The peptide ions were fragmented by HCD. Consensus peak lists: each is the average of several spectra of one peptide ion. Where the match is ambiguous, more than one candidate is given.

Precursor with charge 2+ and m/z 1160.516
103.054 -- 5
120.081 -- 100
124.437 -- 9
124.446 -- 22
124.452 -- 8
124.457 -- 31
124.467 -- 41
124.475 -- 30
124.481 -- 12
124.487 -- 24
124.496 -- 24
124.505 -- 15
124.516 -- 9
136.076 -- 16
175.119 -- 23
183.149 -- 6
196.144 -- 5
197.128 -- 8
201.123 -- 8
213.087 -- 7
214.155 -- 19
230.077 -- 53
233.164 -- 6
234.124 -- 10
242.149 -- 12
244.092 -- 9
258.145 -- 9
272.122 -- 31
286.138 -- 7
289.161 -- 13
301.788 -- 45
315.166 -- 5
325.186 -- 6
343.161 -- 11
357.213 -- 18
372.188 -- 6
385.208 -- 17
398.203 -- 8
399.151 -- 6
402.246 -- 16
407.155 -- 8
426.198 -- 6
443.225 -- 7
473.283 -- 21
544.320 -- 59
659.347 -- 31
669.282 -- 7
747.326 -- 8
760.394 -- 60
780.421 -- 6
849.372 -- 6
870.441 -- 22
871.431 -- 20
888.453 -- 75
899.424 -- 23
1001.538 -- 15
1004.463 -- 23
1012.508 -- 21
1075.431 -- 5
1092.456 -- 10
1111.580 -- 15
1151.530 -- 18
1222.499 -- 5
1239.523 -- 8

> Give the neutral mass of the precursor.
Applying (m/z − 1.00728) × 2 yields 2319.017 Da.

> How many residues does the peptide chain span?
Its length is 20 residues.

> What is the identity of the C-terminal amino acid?
R, arginine.

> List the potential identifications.
SGLNAENY(ph)ENFIQTDAAINR - 98%

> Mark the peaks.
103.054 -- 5 ?
120.081 -- 100 imm. F
124.437 -- 9 ?
124.446 -- 22 ?
124.452 -- 8 ?
124.457 -- 31 ?
124.467 -- 41 ?
124.475 -- 30 ?
124.481 -- 12 ?
124.487 -- 24 ?
124.496 -- 24 ?
124.505 -- 15 ?
124.516 -- 9 ?
136.076 -- 16 imm. Y
175.119 -- 23 y1
183.149 -- 6 ?
196.144 -- 5 ?
197.128 -- 8 ?
201.123 -- 8 ?
213.087 -- 7 ?
214.155 -- 19 internal-IQ-CO
230.077 -- 53 ?
233.164 -- 6 ?
234.124 -- 10 ?
242.149 -- 12 internal-IQ
244.092 -- 9 internal-EN
258.145 -- 9 b3
272.122 -- 31 ?
286.138 -- 7 ?
289.161 -- 13 y2
301.788 -- 45 ?
315.166 -- 5 ?
325.186 -- 6 ?
343.161 -- 11 ?
357.213 -- 18 ?
372.188 -- 6 b4
385.208 -- 17 ?
398.203 -- 8 ?
399.151 -- 6 ?
402.246 -- 16 y3
407.155 -- 8 ?
426.198 -- 6 b5-NH3
443.225 -- 7 b5
473.283 -- 21 y4
544.320 -- 59 y5
659.347 -- 31 y6
669.282 -- 7 b7-NH3
747.326 -- 8 ?
760.394 -- 60 y7
780.421 -- 6 ?
849.372 -- 6 ?
870.441 -- 22 y8-H2O
871.431 -- 20 y8-NH3
888.453 -- 75 y8
899.424 -- 23 ?
1001.538 -- 15 y9
1004.463 -- 23 ?
1012.508 -- 21 ?
1075.431 -- 5 ?
1092.456 -- 10 ?
1111.580 -- 15 ?
1151.530 -- 18 ?
1222.499 -- 5 ?
1239.523 -- 8 ?

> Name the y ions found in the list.
y1, y2, y3, y4, y5, y6, y7, y8 and y9.

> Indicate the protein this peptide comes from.
Periplasmic serine endoprotease DegP (degP, P0C0V0), residues 214 to 233.